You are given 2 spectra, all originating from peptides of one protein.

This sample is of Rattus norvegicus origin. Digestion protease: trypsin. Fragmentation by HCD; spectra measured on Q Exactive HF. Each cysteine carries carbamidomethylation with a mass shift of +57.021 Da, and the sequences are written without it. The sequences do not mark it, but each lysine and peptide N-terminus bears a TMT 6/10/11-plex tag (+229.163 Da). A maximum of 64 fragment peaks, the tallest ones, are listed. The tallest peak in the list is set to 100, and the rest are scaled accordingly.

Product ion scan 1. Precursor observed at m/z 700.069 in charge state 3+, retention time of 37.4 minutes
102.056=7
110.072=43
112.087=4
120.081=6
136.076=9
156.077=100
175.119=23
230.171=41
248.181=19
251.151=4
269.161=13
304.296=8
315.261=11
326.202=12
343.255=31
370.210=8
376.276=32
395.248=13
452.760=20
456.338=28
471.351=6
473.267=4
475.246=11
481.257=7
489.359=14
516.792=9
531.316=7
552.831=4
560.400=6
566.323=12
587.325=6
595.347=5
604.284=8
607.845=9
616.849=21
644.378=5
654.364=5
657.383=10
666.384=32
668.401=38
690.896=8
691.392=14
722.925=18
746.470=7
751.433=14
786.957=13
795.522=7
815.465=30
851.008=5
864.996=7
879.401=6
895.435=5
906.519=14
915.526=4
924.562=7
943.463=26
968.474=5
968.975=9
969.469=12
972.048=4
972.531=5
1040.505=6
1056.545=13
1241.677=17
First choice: SKDDQVTVIGAGVTLH (99%)
Fragment matches:
imm(H) 110.07
y1 156.08
intact tag 230.17
y2-H2O 251.15
y2 269.16
y3 370.21
b3(2+) 395.25
b4(2+) 452.76
b5(2+) 516.79
b6(2+) 566.32
b7-H2O(2+) 607.85
b7(2+) 616.85
y7 654.36
b8-H2O(2+) 657.38
b8(2+) 666.38
b9(2+) 722.93
b10(2+) 751.43
b11(2+) 786.96
b12(2+) 815.47
b13(2+) 865.00
b14-H2O(2+) 906.52
b14(2+) 915.53

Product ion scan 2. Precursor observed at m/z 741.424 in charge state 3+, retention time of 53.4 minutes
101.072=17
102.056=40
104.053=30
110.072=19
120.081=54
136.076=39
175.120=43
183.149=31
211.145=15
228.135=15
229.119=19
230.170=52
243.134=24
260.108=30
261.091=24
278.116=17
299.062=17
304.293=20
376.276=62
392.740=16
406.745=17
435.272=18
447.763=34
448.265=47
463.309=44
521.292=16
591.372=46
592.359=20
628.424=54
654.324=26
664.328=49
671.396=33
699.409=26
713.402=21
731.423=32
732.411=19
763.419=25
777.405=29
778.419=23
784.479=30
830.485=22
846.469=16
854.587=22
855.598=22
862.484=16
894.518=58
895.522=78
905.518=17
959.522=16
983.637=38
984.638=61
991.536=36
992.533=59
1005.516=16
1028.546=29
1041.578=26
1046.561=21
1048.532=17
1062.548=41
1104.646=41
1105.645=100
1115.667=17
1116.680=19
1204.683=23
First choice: AEQIIQEIYSQVQSK (99%)
Fragment matches:
imm(Q) 101.07
imm(E) 102.06
imm(Y) 136.08
intact tag 230.17
y1 376.28
y2 463.31
y3 591.37
b4 671.40
b5 784.48
b6-H2O 894.52
b6-NH3 895.52
y6 905.52
b7 1041.58

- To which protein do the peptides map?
  Transketolase (Tkt, P50137).

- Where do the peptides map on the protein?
  AEQIIQEIYSQVQSK (267-281), SKDDQVTVIGAGVTLH (498-513).

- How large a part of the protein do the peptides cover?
  They account for 31 of the protein's 623 residues (5%).